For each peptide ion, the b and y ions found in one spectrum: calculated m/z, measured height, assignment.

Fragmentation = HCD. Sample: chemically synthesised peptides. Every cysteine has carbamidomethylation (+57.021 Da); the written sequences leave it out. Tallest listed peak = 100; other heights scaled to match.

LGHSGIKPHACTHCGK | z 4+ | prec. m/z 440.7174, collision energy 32
147.113	12	y1
171.113	11	b2
204.134	23	y2
251.116	9	y4²⁺
308.172	32	b3
324.138	9	y8³⁺
356.488	76	y9³⁺
364.165	73	y3
381.655	12	y6²⁺
395.204	29	b4
417.173	34	y7²⁺
452.225	30	b5
455.889	30	y12³⁺
484.899	97	y13³⁺
485.703	74	y8²⁺
501.224	20	y4
530.586	46	y14³⁺
534.229	89	y9²⁺
538.586	16	b15³⁺
549.593	100	y15³⁺
565.309	22	b6
598.277	33	y10²⁺
602.271	29	y5
683.329	15	y12²⁺
726.845	70	y13²⁺
762.302	25	y6
833.339	41	y7
1067.451	14	y9

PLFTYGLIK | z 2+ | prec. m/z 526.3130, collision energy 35
147.113	30	y1
211.144	89	b2
260.197	16	y2
358.213	9	b3
373.281	5	y3
430.302	9	y4
459.260	3	b4
593.366	17	y5
679.345	5	b6
694.413	26	y6
841.482	100	y7
954.566	38	y8

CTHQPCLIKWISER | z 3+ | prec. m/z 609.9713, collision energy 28
175.119	31	y1
262.086	14	b2
391.194	23	y3
392.647	18	b6²⁺
399.145	11	b3
409.730	46	y6²⁺
449.189	12	b7²⁺
504.278	37	y4
527.203	38	b4
651.355	80	y10²⁺
662.818	18	b10²⁺
690.357	100	y5
715.385	36	y11²⁺
783.914	57	y12²⁺
818.452	44	y6
834.438	8	y13²⁺
897.371	25	b7
931.536	19	y7
1010.455	28	b8